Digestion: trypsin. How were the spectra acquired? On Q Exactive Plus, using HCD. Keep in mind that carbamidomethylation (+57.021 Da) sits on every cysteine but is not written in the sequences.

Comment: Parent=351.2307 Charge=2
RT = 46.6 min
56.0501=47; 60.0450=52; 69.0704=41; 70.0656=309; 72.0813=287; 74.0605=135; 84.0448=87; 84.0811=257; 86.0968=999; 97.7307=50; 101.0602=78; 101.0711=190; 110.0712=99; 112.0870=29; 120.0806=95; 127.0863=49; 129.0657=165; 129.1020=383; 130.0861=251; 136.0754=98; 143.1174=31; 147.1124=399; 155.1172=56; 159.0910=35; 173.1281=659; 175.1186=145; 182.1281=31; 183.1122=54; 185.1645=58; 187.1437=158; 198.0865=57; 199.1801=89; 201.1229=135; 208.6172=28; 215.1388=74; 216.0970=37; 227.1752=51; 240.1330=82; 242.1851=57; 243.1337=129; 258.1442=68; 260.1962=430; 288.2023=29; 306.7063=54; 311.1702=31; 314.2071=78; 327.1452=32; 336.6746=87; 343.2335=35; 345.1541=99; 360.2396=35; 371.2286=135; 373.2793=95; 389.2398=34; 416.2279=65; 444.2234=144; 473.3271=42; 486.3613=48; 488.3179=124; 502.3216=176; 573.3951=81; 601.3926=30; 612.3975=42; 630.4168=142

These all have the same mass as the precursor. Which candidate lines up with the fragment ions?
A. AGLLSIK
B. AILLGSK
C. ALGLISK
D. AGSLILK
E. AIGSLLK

Option D, AGSLILK. Tally of matched b and y ions: 5 for A, 2 for B, 2 for C, 8 for D and 4 for E.

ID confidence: confident
Marked peaks: imm(S) (60.05), imm(K-NH3) (84.08), imm(L/I) (86.10), a2 (101.07), b2 (129.07), y1-H2O (129.10), y1-NH3 (130.09), y1 (147.11), b3-H2O (198.09), b3 (216.10), internal GSL-H2O (240.13), y2-H2O (242.19), internal GSL (258.14), y2 (260.20), y6-H2O++ (306.71), b4-H2O (311.17), internal SLI (314.21), internal GSLI (371.23), y3 (373.28), y4 (486.36), y5 (573.40), y6 (630.42)